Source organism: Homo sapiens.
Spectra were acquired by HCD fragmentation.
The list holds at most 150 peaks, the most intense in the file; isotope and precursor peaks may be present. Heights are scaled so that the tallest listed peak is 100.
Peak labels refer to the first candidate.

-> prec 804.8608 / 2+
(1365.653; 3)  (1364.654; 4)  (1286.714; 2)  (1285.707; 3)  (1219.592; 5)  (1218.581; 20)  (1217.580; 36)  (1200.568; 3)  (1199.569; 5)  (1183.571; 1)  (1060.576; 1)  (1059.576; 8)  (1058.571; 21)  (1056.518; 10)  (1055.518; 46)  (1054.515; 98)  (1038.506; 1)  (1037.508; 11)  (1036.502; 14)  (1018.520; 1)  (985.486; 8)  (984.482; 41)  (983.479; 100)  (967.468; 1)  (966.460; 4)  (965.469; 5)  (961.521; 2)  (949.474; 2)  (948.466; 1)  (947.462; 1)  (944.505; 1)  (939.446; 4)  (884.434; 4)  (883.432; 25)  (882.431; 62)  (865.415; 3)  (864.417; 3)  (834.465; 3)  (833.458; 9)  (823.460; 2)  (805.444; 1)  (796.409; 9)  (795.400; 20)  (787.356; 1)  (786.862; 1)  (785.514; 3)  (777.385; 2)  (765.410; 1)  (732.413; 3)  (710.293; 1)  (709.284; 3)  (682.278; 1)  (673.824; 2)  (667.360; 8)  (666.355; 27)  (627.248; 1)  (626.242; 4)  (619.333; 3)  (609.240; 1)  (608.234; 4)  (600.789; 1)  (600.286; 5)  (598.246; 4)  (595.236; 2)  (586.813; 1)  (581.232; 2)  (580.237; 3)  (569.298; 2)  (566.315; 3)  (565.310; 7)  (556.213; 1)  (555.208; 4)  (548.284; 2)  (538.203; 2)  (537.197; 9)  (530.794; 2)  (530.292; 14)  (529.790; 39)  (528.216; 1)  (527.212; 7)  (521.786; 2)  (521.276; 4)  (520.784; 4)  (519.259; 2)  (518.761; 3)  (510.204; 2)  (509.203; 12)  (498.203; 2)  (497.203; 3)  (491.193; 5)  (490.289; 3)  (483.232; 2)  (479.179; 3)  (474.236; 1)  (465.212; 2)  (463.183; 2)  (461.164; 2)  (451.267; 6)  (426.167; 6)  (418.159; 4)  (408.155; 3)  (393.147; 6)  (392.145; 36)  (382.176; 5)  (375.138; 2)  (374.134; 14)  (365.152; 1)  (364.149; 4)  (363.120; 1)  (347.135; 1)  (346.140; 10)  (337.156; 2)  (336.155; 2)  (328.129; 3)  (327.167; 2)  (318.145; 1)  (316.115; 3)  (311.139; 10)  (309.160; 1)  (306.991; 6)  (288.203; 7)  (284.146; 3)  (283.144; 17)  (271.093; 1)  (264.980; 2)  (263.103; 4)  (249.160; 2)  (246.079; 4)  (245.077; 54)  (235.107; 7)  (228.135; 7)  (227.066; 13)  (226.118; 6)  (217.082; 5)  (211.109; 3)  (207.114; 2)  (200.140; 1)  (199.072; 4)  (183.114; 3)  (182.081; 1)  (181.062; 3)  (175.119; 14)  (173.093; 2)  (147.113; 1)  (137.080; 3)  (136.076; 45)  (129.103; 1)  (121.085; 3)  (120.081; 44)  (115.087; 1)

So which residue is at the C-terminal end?
R, that is, arginine.

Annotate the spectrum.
[(175.12, "y1 +R"), (288.20, "y2 +I"), (451.27, "y3 +Y"), (565.31, "y4 +N"), (666.36, "y5 +T"), (795.40, "y6 +E"), (882.43, "y7 +S"), (983.48, "y8 +T"), (1054.52, "y9 +A"), (1217.58, "y10 +Y"), (1364.65, "y11 +F"), (245.08, "b2 +ED"), (392.15, "b3 +F"), (555.21, "b4 +Y"), (626.24, "b5 +A"), (548.28, "y4-NH3"), (777.39, "y6-H2O"), (864.42, "y7-H2O"), (965.47, "y8-H2O"), (966.46, "y8-NH3"), (1036.50, "y9-H2O"), (518.76, "y9-H2O(2+)"), (1199.57, "y10-H2O"), (600.29, "y10-H2O(2+)"), (673.82, "y11-H2O(2+)"), (227.07, "b2-H2O"), (374.13, "b3-H2O"), (537.20, "b4-H2O"), (608.23, "b5-H2O"), (709.28, "b6-H2O"), (217.08, "a2"), (364.15, "a3"), (527.21, "a4"), (598.25, "a5"), (173.09, "internal AT"), (207.11, "internal YA-CO"), (235.11, "internal YA"), (263.10, "internal DF"), (283.14, "internal FY-CO"), (311.14, "internal FY"), (318.15, "internal YAT-H2O"), (336.16, "internal YAT"), (382.18, "internal FYA"), (426.17, "internal DFY"), (497.20, "internal DFYA"), (120.08, "imm(F)"), (136.08, "imm(Y)"), (121.09, "imm(F) 13C"), (137.08, "imm(Y) 13C"), (246.08, "b2 13C"), (284.15, "internal FY-CO 13C"), (365.15, "a3 13C"), (375.14, "b3-H2O 13C"), (393.15, "b3 13C"), (498.20, "internal DFYA 13C"), (519.26, "y9-H2O(2+) 13C"), (528.22, "a4 13C"), (538.20, "b4-H2O 13C"), (556.21, "b4 13C"), (566.32, "y4 13C"), (600.79, "y10-H2O(2+) 13C"), (609.24, "b5-H2O 13C"), (627.25, "b5 13C"), (667.36, "y5 13C"), (710.29, "b6-H2O 13C"), (796.41, "y6 13C"), (865.42, "y7-H2O 13C"), (883.43, "y7 13C"), (884.43, "y7 13C2"), (967.47, "y8-NH3 13C"), (984.48, "y8 13C"), (985.49, "y8 13C2"), (1037.51, "y9-H2O 13C"), (1038.51, "y9-H2O 13C2"), (1055.52, "y9 13C"), (1056.52, "y9 13C2"), (1200.57, "y10-H2O 13C"), (1218.58, "y10 13C"), (1219.59, "y10 13C2"), (1365.65, "y11 13C")]

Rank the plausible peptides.
EDFYATSETNYIR
Match probability: 99%
Other contenders: nothing close

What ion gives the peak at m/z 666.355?
It is y5 at m/z 666.355: the last 5 residues (TNYIR), charge 1+.